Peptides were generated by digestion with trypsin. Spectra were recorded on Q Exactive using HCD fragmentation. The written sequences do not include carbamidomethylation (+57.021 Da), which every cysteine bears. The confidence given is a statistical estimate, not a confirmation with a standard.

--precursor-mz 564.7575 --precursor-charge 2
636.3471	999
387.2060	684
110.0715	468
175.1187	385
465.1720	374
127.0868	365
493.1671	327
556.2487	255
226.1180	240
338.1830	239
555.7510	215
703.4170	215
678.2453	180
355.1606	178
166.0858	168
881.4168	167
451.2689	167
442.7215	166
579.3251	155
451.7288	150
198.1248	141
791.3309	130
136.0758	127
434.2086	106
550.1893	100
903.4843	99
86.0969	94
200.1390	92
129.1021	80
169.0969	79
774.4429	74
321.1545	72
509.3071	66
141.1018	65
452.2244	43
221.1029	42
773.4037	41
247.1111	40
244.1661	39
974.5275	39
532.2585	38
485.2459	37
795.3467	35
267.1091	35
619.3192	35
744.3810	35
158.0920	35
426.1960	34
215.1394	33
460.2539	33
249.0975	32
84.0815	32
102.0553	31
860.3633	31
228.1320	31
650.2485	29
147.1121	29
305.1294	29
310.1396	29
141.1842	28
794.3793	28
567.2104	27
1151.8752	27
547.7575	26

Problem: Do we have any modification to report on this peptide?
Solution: Yes. Modification(s): cyclisation to pyroglutamate on the N-terminus.

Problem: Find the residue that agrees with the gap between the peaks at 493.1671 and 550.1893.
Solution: The spacing comes out at 57.0222. That corresponds to glycine (G), residue mass 57.0215.

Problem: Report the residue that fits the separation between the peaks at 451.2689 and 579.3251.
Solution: The peaks are 128.0562 apart, matching glutamine (Q) with residue mass 128.0586.

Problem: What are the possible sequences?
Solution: [-17.0265]-QDEHGQIYR
Match confidence: high, 99%
Lower-ranked matches: none close

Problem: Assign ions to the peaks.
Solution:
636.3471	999 y5
387.2060	684 y6++
110.0715	468 imm. H
175.1187	385 y1
465.1720	374 a4
127.0868	365 ?
493.1671	327 b4
556.2487	255 prec-NH3++
226.1180	240 ?
338.1830	239 y2
555.7510	215 prec-H2O++
703.4170	215 ?
678.2453	180 b6
355.1606	178 ?
166.0858	168 ?
881.4168	167 ?
451.2689	167 y3
442.7215	166 y7-H2O++
579.3251	155 y4
451.7288	150 y7++
198.1248	141 ?
791.3309	130 b7
136.0758	127 imm. Y
434.2086	106 ?
550.1893	100 b5
903.4843	99 ?
86.0969	94 imm. L/I
200.1390	92 ?
129.1021	80 ?
169.0969	79 ?
774.4429	74 ?
321.1545	72 y2-NH3
509.3071	66 ?
141.1018	65 ?
452.2244	43 ?
221.1029	42 ?
773.4037	41 y6
247.1111	40 ?
244.1661	39 ?
974.5275	39 ?
532.2585	38 ?
485.2459	37 ?
795.3467	35 ?
267.1091	35 EH internal
619.3192	35 y5-NH3
744.3810	35 ?
158.0920	35 y1-NH3
426.1960	34 ?
215.1394	33 ?
460.2539	33 ?
249.0975	32 EH-H2O internal
84.0815	32 ?
102.0553	31 imm. E
860.3633	31 ?
228.1320	31 ?
650.2485	29 a6
147.1121	29 ?
305.1294	29 ?
310.1396	29 ?
141.1842	28 ?
794.3793	28 ?
567.2104	27 ?
1151.8752	27 ?
547.7575	26 ?

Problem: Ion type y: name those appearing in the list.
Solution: y1, y2, y3, y4, y5, y6 and y7.